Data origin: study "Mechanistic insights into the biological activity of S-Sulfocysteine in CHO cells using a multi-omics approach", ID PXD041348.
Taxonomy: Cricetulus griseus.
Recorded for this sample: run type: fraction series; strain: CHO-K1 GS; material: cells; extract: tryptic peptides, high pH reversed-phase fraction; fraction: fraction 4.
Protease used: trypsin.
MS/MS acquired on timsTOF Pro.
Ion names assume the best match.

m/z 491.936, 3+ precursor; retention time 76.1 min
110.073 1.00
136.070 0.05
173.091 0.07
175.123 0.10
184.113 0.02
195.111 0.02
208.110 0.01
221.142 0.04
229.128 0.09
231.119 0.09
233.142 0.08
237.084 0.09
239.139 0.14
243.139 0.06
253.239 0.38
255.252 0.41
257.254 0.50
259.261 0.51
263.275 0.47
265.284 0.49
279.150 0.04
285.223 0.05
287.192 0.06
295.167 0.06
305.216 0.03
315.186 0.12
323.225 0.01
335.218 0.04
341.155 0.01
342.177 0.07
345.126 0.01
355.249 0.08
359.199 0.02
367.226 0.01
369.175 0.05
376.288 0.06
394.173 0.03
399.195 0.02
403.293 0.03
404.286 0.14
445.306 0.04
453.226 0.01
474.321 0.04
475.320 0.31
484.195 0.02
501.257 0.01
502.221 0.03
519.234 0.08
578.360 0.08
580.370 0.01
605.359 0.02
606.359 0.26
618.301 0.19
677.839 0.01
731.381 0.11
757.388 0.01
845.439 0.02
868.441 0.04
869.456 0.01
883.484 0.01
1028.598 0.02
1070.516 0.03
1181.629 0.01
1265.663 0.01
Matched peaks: 110.073: immonium H, 475.320: b2, 606.359: b3, 618.301: y5, 404.286: b1, 731.381: y6, 578.360: a3, 519.234: y4, 342.177: y3-NH3, 376.288: a1, 868.441: y7, 305.216: tag ion, 1070.516: y9, 359.199: y3, 453.226: internal AMHL
Call: [TMTpro]-VAMHLVC[Carbamidomethyl]PSR [99%]
Monoisotopic mass: 1472.7917 Da; Backbone bonds with an ion: 7 of 9; Protein: Beta-1,4-glucuronyltransferase 1 (B4gat1, G3I2H6); Organism: Cricetulus griseus; Neutral mass: 1472.786 Da